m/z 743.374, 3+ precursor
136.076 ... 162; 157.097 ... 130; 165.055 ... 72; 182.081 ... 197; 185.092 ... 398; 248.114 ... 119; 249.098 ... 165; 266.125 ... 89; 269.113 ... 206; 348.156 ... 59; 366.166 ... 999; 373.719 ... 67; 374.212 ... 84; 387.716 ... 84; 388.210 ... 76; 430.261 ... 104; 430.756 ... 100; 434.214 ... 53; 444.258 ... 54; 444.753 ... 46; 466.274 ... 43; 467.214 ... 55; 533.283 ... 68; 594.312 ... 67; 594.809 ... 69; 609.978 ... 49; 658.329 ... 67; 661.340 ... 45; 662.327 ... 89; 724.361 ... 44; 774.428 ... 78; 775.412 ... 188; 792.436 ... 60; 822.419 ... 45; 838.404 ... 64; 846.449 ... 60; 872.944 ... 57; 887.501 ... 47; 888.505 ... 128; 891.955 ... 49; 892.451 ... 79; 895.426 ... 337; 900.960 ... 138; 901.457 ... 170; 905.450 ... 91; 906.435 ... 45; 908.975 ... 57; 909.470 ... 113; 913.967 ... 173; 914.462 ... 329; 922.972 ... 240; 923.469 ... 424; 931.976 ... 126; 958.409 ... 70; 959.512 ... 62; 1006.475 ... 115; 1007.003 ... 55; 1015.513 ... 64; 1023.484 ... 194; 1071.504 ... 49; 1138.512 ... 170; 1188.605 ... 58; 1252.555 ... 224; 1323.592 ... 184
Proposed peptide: QHGKVEIIANDQGNRTTPSY - 0.99
Calculated mass: 2227.0982 Da
Bond coverage: 13 of 19
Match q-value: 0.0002
Explained peaks:
m/z 136.08: imm. Y
m/z 157.10: internal PS-CO
m/z 182.08: y1
m/z 185.09: internal PS
m/z 248.11: b2-H2O
m/z 249.10: b2-NH3
m/z 266.13: b2
m/z 269.11: y2
m/z 348.16: y3-H2O
m/z 366.17: y3
m/z 387.72: b7-H2O++
m/z 388.21: b7-NH3++
m/z 434.21: b4-NH3
m/z 444.26: b8-H2O++
m/z 444.75: b8-NH3++
m/z 467.21: y4
m/z 533.28: b5-NH3
m/z 594.31: b11-H2O++
m/z 594.81: b11-NH3++
m/z 661.34: b6-H2O
m/z 662.33: b6-NH3
m/z 724.36: y6
m/z 774.43: b7-H2O
m/z 775.41: b7-NH3
m/z 792.44: b7
m/z 822.42: b15-NH3++
m/z 838.40: y7
m/z 872.94: b16-NH3++
m/z 887.50: b8-H2O
m/z 895.43: y8
m/z 922.97: b17-H2O++
m/z 923.47: b17-NH3++
m/z 931.98: b17++
m/z 1015.51: b19-NH3++
m/z 1023.48: y9
m/z 1138.51: y10
m/z 1188.61: b11-NH3
m/z 1252.56: y11
m/z 1323.59: y12

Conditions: Species: Homo sapiens. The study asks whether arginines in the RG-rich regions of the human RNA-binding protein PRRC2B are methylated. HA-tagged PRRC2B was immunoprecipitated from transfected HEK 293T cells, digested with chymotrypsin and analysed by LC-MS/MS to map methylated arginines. Anti-HA immunoprecipitation from HEK 293T cells; S-trap digestion with chymotrypsin, reduction and alkylation, Oasis HLB cleanup; nanoAcquity nanoLC on Q Exactive Plus, DDA Top10; Proteome Discoverer search for arginine methylation. Recorded for this sample: strain: HEK 293T; extract: chymotrypsin digest. Digestion of the proteins employed chymotrypsin. Dissociation method: HCD.